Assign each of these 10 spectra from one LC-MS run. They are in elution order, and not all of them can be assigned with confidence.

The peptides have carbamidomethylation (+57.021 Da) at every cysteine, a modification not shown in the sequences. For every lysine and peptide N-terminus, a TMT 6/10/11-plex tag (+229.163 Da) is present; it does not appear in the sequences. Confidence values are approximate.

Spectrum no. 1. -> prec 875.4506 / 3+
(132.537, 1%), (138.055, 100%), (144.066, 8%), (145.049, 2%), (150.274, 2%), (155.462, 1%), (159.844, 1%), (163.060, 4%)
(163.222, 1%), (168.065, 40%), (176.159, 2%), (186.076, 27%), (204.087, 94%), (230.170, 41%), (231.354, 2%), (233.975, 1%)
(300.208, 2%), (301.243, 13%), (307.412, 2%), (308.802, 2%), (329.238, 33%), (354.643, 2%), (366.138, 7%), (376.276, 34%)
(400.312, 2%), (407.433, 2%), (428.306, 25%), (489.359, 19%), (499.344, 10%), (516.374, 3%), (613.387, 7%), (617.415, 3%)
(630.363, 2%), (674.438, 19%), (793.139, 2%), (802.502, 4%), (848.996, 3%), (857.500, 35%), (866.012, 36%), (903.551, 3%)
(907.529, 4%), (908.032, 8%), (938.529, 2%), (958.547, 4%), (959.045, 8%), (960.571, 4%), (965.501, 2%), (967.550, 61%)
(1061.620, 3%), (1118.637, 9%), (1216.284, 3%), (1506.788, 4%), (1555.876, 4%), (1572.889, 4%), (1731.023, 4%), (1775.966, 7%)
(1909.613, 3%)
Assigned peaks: y1 = 376.276; y2 = 489.359; y3 = 617.415; y4 = 674.438; y5 = 802.502; y6 = 903.551; y7 = 960.571; y8 = 1061.620; y9 = 1118.637; b1 = 329.238; b2 = 428.306; b3 = 499.344; b4 = 613.387; a1 = 301.243; a2 = 400.312; oxonium HexNAc fragment = 138.055; oxonium HexNAc fragment = 144.066; oxonium HexNAc-2H2O = 168.065; oxonium HexNAc-H2O = 186.076; oxonium HexNAc = 204.087; oxonium HexHexNAc = 366.138; Y0++ = 866.012; Y1++ = 967.550; Y0 = 1731.023; tag ion = 230.170
Top hit: VVAN[+892.3172]GTGTQGQLK via the M+1 peak
Estimated confidence: 90%
Modified residues: an N-glycan of composition HexNAc2Hex3 on N4; Chemical formula: C103[13C]8H189N21[15N]2O48; Bonds covered: 12 of 12

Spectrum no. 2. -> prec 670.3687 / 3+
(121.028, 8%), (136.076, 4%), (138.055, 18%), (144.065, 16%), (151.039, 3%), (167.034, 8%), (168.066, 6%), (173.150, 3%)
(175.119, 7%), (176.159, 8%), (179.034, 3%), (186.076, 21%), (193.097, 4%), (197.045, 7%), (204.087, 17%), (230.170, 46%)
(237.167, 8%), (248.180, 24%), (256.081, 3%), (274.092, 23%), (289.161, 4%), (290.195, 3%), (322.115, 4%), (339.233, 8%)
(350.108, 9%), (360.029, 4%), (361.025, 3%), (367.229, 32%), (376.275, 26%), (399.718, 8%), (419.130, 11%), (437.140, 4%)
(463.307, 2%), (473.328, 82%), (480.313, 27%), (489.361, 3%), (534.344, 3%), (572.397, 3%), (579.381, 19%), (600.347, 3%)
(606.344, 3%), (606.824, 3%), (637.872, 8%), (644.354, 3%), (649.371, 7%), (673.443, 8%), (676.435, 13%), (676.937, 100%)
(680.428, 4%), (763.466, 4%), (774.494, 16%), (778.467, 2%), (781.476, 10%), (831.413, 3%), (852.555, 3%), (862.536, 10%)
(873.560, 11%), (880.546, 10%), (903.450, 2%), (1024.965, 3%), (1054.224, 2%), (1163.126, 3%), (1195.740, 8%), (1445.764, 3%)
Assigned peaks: y1 = 376.275; y2 = 473.328; y2++ = 237.167; y3 = 572.397; y4 = 673.443; y5 = 774.494; y6 = 873.560; b1 = 367.229; b2 = 480.313; b3 = 579.381; b3++ = 290.195; b4 = 680.428; b5 = 781.476; b6 = 880.546; b5-H2O = 763.466; b6-H2O = 862.536; a1 = 339.233; a6 = 852.555; oxonium HexNAc fragment = 138.055; oxonium HexNAc fragment = 144.065; oxonium HexNAc-2H2O = 168.066; oxonium HexNAc-H2O = 186.076; oxonium HexNAc = 204.087; oxonium NeuAc-H2O = 274.092; Y0++ = 676.937; tag ion = 230.170
Top hit: HLVTTVPK with O-linked sugar of composition HexNAc1Hex1NeuAc1 (+656.228 Da) (unlocalised)
Estimated confidence: 90%

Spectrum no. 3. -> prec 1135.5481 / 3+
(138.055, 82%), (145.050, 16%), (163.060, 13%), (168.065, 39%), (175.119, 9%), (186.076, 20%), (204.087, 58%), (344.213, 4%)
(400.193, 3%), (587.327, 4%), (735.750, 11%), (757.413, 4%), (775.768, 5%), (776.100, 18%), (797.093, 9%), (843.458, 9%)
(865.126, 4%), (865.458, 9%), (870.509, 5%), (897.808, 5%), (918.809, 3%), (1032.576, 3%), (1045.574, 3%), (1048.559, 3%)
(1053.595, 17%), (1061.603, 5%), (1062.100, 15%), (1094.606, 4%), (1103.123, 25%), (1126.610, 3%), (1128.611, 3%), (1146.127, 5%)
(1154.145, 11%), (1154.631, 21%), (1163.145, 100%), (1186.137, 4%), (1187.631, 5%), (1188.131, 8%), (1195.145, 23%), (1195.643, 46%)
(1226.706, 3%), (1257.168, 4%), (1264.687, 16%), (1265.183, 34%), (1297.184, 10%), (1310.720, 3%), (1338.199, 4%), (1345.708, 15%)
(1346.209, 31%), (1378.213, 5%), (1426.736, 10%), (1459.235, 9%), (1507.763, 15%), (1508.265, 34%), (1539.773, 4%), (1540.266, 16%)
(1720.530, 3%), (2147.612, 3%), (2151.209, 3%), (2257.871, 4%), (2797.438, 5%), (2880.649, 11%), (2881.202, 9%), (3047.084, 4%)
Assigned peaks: y1 = 175.119; y5 = 587.327; y8 = 870.509; y15++ = 865.458; b1 = 344.213; y3-NH3 = 400.193; oxonium HexNAc fragment = 138.055; oxonium HexNAc-2H2O = 168.065; oxonium HexNAc-H2O = 186.076; oxonium HexNAc = 204.087; Y1+++ = 797.093; Y3+++ = 918.809; Y1++ = 1195.145; Y5++ = 1539.773; Y1++ 13C = 1195.643; Y5++ 13C = 1540.266
Top hit: NLRN[+1216.4229]M[+15.9949]SNQLGLLAVNQR via the M+2 peak
Estimated confidence: 90%
Modified residues: an N-glycan of composition HexNAc2Hex5 on N4 and oxidation on M5; Chemical formula: C134[13C]4H237N32[15N]O63S; Bonds covered: 5 of 16

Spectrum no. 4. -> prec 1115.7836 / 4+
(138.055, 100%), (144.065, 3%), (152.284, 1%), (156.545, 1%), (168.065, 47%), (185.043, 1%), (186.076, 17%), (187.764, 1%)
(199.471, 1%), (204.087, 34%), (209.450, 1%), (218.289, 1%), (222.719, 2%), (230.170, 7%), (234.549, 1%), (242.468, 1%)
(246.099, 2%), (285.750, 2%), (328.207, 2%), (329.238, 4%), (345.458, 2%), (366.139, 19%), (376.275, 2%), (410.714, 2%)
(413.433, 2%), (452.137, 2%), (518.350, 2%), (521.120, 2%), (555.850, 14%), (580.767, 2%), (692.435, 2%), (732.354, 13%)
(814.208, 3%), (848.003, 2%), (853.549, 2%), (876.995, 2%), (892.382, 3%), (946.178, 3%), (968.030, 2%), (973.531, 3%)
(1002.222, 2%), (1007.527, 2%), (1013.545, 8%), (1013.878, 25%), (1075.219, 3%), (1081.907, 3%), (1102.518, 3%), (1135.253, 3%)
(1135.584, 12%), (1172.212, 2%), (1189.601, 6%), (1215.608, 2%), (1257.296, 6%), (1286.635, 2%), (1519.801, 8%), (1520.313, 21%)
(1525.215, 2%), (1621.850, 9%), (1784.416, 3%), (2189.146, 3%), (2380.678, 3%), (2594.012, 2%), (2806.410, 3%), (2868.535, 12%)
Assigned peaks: y1 = 376.275; y3 = 518.350; y4++ = 328.207; y6 = 853.549; y8++ = 555.850; b1 = 329.238; b4 = 732.354; b5 = 892.382; b7 = 1102.518; b8 = 1215.608; b9 = 1286.635; oxonium HexNAc fragment = 138.055; oxonium HexNAc fragment = 144.065; oxonium HexNAc-2H2O = 168.065; oxonium HexNAc-H2O = 186.076; oxonium HexNAc = 204.087; oxonium HexHexNAc = 366.139; Y1+++ = 1013.545; Y3+++ = 1135.253; Y1++ = 1519.801; tag ion = 230.170; Y1+++ 13C = 1013.878; Y3+++ 13C = 1135.584; Y1++ 13C = 1520.313
Top hit: VCQDCPLLAPLN[+1622.5816]DTRVVHAAK via the M+2 peak
Estimated confidence: 90%
Modified residues: an N-glycan of composition HexNAc4Hex5 on N12; Chemical formula: C179[13C]8H311N37[15N]2O80S2; Bonds covered: 11 of 20

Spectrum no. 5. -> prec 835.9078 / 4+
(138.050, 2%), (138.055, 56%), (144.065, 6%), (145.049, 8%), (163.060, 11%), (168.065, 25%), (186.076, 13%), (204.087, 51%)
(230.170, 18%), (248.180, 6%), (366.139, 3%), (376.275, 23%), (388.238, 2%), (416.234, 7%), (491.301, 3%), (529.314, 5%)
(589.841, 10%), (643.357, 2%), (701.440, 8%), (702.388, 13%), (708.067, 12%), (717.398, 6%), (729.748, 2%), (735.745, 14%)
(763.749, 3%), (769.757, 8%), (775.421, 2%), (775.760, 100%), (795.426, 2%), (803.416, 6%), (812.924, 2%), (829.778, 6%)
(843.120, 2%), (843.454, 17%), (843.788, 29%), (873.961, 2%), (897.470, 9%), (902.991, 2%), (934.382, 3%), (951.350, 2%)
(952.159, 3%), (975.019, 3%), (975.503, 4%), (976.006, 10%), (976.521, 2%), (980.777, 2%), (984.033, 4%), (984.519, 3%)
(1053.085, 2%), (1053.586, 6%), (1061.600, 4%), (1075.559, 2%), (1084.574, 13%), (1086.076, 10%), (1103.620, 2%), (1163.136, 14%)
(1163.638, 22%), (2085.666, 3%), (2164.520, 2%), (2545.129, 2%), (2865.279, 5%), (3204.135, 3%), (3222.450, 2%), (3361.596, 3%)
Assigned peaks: y1 = 376.275; y2 = 491.301; y4 = 701.440; y8++ = 589.841; b2 = 416.234; b3 = 529.314; b4 = 643.357; b14++ = 873.961; b11-H2O++ = 702.388; a2 = 388.238; oxonium HexNAc fragment = 138.055; oxonium HexNAc fragment = 144.065; oxonium HexNAc-2H2O = 168.065; oxonium HexNAc-H2O = 186.076; oxonium HexNAc = 204.087; oxonium HexHexNAc = 366.139; Y0+++ = 708.067; Y1+++ = 775.760; Y2+++ = 843.454; Y3+++ = 897.470; Y0++ = 1061.600; Y1++ = 1163.136; tag ion = 230.170; Y2+++ 13C = 843.788; Y1++ 13C = 1163.638
Top hit: GELN[+1216.4229]TSIFSSRPIDK via the M+2 peak
Estimated confidence: 90%
Modified residues: an N-glycan of composition HexNAc2Hex5 on N4; Chemical formula: C134[13C]8H234N24[15N]2O64; Bonds covered: 7 of 14

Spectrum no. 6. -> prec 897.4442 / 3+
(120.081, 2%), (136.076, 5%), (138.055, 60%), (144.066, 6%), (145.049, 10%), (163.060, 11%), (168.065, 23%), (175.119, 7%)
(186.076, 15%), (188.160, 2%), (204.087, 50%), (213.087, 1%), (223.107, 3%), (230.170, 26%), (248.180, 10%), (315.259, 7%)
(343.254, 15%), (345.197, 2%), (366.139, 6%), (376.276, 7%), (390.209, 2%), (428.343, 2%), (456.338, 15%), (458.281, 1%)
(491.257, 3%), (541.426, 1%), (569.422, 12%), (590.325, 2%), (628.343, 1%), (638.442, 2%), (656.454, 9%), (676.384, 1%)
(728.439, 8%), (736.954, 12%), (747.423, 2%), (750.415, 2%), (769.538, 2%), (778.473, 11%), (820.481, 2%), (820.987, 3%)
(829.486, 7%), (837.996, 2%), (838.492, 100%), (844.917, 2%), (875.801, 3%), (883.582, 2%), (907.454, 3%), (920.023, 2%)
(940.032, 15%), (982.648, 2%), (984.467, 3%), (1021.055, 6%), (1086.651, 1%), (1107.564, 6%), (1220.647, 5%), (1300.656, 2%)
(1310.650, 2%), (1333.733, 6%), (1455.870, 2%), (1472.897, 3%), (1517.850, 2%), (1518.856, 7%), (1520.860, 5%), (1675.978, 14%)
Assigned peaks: y1 = 175.119; y3 = 390.209; y4 = 491.257; y5 = 590.325; b1 = 343.254; b2 = 456.338; b3 = 569.422; b4 = 656.454; b5 = 769.538; b6 = 883.582; b7 = 982.648; b4-H2O = 638.442; a1 = 315.259; a2 = 428.343; a3 = 541.426; oxonium HexNAc fragment = 138.055; oxonium HexNAc fragment = 144.066; oxonium HexNAc-2H2O = 168.065; oxonium HexNAc-H2O = 186.076; oxonium HexNAc = 204.087; oxonium HexHexNAc = 366.139; Y0++ = 736.954; Y1++ = 838.492; Y2++ = 940.032; Y3++ = 1021.055; Y0 = 1472.897; Y1 = 1675.978; tag ion = 230.170
Top hit: LLLSIN[+1216.4229]VTNTR via the M+1 peak
Estimated confidence: 90%
Modified residues: an N-glycan of composition HexNAc2Hex5 on N6; Chemical formula: C108[13C]4H194N19[15N]O54; Bonds covered: 9 of 10

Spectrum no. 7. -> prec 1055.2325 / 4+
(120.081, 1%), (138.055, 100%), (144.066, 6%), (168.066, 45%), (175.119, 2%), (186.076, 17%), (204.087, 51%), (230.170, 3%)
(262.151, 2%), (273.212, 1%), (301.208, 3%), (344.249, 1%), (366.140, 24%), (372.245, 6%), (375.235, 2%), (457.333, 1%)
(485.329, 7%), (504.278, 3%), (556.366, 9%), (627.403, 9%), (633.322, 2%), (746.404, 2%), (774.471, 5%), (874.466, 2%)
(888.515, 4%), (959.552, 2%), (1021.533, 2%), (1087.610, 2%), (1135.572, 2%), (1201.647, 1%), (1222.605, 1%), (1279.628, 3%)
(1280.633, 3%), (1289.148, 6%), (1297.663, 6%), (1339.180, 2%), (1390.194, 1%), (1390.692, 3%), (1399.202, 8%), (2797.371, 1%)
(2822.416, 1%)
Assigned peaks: nothing assigned
Top hit: unknown

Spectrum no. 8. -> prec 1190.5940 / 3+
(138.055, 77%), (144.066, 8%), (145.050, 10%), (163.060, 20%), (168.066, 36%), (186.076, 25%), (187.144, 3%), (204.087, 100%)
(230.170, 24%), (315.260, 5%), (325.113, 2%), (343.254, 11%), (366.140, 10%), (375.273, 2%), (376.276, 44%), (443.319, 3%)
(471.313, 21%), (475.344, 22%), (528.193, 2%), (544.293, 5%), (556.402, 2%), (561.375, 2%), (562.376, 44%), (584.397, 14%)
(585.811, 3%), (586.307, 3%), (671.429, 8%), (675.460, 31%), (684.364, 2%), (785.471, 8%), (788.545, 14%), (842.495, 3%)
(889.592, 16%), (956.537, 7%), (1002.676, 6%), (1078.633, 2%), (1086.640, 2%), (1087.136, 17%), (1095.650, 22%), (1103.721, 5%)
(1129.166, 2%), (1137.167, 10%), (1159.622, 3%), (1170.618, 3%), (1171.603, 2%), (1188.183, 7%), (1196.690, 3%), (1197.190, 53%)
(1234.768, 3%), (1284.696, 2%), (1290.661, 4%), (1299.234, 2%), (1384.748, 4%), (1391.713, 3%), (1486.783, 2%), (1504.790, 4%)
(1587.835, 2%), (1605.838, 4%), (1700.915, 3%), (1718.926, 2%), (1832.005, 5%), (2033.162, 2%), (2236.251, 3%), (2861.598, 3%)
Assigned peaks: y1 = 376.276; y2 = 475.344; y3 = 562.376; y4 = 675.460; y5 = 788.545; y6 = 889.592; y7 = 1002.676; y8 = 1103.721; y9 = 1234.768; b1 = 343.254; b2 = 471.313; b3 = 584.397; b4 = 671.429; b5 = 785.471; b6 = 842.495; b7 = 956.537; b9-H2O = 1170.618; b9-NH3 = 1171.603; b11-H2O = 1384.748; a1 = 315.260; a2 = 443.319; a3 = 556.402; oxonium HexNAc fragment = 138.055; oxonium HexNAc fragment = 144.066; oxonium HexNAc-2H2O = 168.066; oxonium HexNAc-H2O = 186.076; oxonium HexNAc = 204.087; oxonium HexHexNAc = 366.140; oxonium Hex2HexNAc = 528.193; Y0++ = 1095.650; Y1++ = 1197.190; tag ion = 230.170
Top hit: LQLSNGN[+1378.4757]MTLTLLSVK via the M+1 peak
Estimated confidence: 90%
Modified residues: an N-glycan of composition HexNAc2Hex6 on N7; Chemical formula: C143[13C]8H260N24[15N]2O68S; Bonds covered: 15 of 15

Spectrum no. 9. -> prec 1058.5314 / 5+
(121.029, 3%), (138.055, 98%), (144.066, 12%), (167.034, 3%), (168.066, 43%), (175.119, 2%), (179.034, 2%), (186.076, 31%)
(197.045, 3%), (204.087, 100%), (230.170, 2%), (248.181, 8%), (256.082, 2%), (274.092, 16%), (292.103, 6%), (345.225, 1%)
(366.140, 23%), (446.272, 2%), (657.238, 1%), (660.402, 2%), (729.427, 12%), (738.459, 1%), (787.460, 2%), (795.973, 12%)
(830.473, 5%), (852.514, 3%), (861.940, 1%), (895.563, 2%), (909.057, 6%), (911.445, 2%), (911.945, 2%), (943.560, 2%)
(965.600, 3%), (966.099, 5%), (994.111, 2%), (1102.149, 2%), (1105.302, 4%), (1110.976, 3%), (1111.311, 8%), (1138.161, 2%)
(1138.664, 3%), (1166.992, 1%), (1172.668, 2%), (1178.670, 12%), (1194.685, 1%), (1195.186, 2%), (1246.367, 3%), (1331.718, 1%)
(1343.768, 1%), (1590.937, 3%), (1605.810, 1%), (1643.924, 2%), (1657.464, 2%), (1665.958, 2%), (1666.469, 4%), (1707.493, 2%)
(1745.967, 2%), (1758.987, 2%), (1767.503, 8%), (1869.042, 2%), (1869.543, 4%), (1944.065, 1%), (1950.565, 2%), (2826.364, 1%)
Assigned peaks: nothing assigned
Top hit: unknown

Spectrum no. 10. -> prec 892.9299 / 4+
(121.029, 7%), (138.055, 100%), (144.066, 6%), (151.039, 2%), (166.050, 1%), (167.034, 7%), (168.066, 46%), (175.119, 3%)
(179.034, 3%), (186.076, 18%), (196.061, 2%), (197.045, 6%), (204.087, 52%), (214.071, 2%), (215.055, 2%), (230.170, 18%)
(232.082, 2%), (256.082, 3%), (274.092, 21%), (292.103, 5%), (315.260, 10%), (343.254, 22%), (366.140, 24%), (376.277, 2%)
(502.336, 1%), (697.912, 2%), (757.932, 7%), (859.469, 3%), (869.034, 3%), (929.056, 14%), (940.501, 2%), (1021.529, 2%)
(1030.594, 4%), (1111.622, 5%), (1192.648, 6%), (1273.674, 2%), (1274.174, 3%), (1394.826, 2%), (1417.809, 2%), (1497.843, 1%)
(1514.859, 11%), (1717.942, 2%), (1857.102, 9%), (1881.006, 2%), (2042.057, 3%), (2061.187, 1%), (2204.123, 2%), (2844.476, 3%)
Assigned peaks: y1 = 175.119; y4 = 502.336; b1 = 343.254; a1 = 315.260; oxonium HexNAc fragment = 138.055; oxonium HexNAc fragment = 144.066; oxonium HexNAc-2H2O = 168.066; oxonium HexNAc-H2O = 186.076; oxonium HexNAc = 204.087; oxonium NeuAc-H2O = 274.092; oxonium NeuAc = 292.103; oxonium HexHexNAc = 366.140; Y1++ = 929.056; Y2++ = 1030.594; Y3++ = 1111.622; Y4++ = 1192.648; Y5++ = 1273.674; Y1 = 1857.102; tag ion = 230.170; Y5++ 13C = 1274.174
Top hit: LPPGLLAN[+1913.6770]FTLLR via the M+1 peak
Estimated confidence: 90%
Modified residues: an N-glycan of composition HexNAc4Hex5NeuAc1 on N8; Chemical formula: C149[13C]4H252N23[15N]O71; Bonds covered: 3 of 12

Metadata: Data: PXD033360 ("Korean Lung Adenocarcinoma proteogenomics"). The sample material stems from Homo sapiens. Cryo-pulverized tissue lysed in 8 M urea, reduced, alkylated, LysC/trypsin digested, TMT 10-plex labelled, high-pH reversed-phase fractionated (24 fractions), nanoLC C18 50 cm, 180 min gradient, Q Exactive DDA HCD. Conditions of this sample: material: lung tissue; clinical group: never-smoker lung adenocarcinoma without EGFR or ALK alteration; extract: tryptic peptides, high-pH reversed-phase fraction, global proteome; fraction: 23. Enzyme: trypsin. How were the spectra acquired? On Q Exactive, using HCD.